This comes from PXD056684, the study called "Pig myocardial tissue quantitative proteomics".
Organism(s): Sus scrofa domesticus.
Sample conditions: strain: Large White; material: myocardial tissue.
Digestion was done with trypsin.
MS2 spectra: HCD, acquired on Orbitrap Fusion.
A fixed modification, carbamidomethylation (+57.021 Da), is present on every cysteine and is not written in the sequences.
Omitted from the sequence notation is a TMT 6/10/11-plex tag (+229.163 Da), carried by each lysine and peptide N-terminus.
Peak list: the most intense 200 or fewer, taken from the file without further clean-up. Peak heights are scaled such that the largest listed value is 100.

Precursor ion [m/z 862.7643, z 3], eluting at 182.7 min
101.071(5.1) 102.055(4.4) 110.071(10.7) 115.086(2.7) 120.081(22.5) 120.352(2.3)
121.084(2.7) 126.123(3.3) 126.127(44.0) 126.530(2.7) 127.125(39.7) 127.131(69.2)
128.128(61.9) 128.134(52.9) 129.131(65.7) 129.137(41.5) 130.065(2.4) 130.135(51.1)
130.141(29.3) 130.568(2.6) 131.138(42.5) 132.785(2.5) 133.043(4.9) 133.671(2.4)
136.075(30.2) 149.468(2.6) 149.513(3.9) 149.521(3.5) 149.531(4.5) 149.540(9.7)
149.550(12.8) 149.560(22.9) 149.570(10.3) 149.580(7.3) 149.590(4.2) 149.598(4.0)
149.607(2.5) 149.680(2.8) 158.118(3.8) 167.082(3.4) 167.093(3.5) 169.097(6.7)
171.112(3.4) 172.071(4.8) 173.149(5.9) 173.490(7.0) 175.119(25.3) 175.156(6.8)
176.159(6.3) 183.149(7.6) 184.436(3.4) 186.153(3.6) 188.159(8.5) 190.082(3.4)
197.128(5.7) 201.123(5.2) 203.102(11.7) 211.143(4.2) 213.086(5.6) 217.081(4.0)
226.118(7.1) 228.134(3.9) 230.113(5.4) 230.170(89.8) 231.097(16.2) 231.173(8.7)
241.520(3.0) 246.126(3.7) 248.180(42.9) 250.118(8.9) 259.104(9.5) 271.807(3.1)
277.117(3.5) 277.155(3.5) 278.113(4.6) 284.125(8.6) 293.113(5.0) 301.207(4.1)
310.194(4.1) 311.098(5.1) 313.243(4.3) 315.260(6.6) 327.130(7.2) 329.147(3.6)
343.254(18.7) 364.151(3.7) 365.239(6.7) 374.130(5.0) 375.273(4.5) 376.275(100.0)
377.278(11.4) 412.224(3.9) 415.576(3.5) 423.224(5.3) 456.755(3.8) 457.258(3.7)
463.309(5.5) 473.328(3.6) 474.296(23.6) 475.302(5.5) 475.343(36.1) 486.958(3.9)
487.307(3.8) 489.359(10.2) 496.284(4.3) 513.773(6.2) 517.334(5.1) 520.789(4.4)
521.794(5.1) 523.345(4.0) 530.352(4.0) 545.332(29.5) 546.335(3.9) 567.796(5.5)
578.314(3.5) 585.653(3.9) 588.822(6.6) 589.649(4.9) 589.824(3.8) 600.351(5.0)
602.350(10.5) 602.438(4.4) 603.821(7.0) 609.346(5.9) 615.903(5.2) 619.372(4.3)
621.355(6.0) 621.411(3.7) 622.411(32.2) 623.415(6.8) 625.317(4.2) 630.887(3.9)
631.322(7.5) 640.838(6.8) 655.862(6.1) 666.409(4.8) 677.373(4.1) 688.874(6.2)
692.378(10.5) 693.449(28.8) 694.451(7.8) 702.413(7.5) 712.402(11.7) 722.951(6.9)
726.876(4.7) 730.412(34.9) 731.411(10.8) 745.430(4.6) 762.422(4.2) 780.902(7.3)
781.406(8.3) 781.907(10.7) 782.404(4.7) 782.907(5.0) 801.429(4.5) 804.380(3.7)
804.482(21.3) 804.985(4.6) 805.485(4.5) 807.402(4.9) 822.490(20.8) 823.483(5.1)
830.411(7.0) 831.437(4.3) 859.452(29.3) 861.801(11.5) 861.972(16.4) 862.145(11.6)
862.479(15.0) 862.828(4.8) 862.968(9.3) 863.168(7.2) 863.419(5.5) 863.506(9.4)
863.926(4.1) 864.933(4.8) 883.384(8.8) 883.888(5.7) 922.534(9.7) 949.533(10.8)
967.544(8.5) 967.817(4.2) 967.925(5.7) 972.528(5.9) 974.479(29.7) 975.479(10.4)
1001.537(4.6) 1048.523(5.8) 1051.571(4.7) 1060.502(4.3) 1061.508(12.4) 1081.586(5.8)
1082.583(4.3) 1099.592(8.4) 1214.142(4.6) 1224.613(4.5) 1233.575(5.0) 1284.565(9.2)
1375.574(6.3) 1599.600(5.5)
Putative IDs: no confident match